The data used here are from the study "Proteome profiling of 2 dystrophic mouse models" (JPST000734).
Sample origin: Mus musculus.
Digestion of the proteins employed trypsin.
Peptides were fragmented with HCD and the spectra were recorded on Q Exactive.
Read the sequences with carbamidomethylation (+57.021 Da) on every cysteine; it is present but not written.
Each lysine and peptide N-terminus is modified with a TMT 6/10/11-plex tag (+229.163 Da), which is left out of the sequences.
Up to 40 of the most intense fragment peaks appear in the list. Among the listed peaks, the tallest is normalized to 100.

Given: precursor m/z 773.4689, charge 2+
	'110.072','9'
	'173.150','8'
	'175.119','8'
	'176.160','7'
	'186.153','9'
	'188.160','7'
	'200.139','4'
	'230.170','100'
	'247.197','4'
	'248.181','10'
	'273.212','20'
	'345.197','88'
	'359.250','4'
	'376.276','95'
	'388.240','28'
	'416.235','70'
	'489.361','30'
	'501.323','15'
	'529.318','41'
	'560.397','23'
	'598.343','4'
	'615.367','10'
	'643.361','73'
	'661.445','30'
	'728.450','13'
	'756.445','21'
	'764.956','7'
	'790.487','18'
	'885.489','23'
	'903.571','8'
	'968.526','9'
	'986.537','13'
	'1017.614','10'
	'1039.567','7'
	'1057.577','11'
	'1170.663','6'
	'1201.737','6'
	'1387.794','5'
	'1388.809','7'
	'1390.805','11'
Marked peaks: -
Leading candidate: none found